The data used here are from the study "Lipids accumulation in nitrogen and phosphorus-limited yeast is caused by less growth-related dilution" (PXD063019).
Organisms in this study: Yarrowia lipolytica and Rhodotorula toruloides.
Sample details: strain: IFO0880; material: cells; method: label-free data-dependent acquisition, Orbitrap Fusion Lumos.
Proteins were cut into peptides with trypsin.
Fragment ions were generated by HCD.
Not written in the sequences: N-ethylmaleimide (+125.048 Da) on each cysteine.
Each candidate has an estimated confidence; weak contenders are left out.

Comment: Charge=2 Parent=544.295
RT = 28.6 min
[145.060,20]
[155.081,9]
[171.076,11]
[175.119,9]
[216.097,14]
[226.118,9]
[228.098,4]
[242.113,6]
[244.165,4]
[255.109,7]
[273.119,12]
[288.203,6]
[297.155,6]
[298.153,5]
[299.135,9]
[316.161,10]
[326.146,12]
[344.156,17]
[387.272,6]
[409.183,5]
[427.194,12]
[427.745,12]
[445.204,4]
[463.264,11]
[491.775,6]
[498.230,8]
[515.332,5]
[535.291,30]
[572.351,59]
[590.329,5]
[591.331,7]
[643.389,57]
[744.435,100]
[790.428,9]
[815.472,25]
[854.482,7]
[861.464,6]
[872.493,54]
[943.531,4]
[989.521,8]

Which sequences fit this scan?
SGAGATAGQVLR (0.99)

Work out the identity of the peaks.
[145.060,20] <b2+>
[155.081,9] <none>
[171.076,11] <none>
[175.119,9] <y1+>
[216.097,14] <b3+>
[226.118,9] <none>
[228.098,4] <none>
[242.113,6] <none>
[244.165,4] <none>
[255.109,7] <b4-H2O+>
[273.119,12] <b4+>
[288.203,6] <y2+>
[297.155,6] <none>
[298.153,5] <none>
[299.135,9] <none>
[316.161,10] <a5+>
[326.146,12] <b5-H2O+>
[344.156,17] <b5+>
[387.272,6] <y3+>
[409.183,5] <none>
[427.194,12] <b6-H2O+>
[427.745,12] <y9-H2O++>
[445.204,4] <b6+>
[463.264,11] <y10-H2O++>
[491.775,6] <y11-H2O++>
[498.230,8] <b7-H2O+>
[515.332,5] <y4+>
[535.291,30] <precursor-H2O++>
[572.351,59] <y5+>
[590.329,5] <none>
[591.331,7] <none>
[643.389,57] <y6+>
[744.435,100] <y7+>
[790.428,9] <none>
[815.472,25] <y8+>
[854.482,7] <y9-H2O+>
[861.464,6] <none>
[872.493,54] <y9+>
[943.531,4] <y10+>
[989.521,8] <none>

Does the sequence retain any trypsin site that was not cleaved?
None were missed.

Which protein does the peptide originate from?
Fimbrin (RHTO0S_31e00364g, A0A061BK08, Rhodotorula toruloides), residues 92 to 103 (shared; other genes: 2).

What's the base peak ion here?
That peak, m/z 744.435, is y7+: the last 7 residues (TAGQVLR), charge 1+.

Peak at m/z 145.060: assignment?
For m/z 145.060, the assignment is b2+: the first 2 residues (SG), charge 1+.